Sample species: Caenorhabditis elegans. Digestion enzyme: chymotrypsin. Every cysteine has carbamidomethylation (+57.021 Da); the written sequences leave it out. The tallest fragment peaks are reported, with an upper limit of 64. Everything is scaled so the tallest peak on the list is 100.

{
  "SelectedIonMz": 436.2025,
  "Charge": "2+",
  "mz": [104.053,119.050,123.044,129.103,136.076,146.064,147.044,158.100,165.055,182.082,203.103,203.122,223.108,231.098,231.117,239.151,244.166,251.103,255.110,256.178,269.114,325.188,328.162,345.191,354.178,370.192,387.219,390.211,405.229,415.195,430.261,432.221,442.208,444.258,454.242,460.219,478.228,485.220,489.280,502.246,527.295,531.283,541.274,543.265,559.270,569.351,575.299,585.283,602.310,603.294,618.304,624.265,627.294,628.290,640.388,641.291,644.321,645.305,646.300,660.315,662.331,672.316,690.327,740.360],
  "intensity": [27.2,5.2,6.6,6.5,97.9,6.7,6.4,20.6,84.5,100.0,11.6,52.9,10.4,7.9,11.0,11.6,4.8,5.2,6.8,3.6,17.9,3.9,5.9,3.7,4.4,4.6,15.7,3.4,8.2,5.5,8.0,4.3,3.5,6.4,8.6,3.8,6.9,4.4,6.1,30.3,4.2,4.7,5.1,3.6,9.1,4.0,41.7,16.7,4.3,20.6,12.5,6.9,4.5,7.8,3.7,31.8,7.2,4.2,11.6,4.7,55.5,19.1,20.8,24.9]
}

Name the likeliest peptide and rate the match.
#1 MVRDTSY: almost certain

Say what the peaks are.
y1 = 182.082 | y2 = 269.114 | y5 = 641.291 | y6 = 740.360 | b2 = 231.117 | b3 = 387.219 | b4 = 502.246 | b5 = 603.294 | b6 = 690.327 | y2-H2O = 251.103 | y5-NH3 = 624.265 | b3-NH3 = 370.192 | b4-NH3 = 485.220 | b5-H2O = 585.283 | b6-H2O = 672.316 | a2 = 203.122 | a5 = 575.299 | a6 = 662.331 | internal VR = 256.178 | internal RDTS = 460.219 | immonium M = 104.053 | immonium Y = 136.076

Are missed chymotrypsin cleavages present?
None.

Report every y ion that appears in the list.
y1, y2, y5 and y6.